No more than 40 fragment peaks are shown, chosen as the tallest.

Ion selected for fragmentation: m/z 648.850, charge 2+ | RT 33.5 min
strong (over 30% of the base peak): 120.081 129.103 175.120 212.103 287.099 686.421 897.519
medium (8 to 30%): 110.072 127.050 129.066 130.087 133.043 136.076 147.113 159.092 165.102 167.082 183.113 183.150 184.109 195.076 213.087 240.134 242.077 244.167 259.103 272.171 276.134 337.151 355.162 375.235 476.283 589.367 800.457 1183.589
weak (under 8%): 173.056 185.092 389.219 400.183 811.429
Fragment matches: y6 at 686.421, y8 at 897.519, internal N(+0.98)GN at 287.099, y1 at 175.120, y4 at 476.283, y7 at 800.457, y3 at 375.235, y5 at 589.367, b4 at 400.183
Proposed peptide: IN(+0.98)GNPNPITTVR
Posterior probability: 95%
Modifications: deamidation on N2; Backbone bonds with an ion: 7 of 11; Protein match: Matrix-remodeling-associated protein 5 (MXRA5, Q9NR99); Protein positions: 2442-2453; Protein's organism: Homo sapiens; Measured neutral mass: 1295.685 Da; Order taken from the database: I1-N4, T10-V11

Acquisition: The material is from Homo sapiens. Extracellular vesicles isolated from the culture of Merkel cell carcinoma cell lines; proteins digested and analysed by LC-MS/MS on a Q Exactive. Digestion protease: trypsin. Peptide fragmentation: HCD.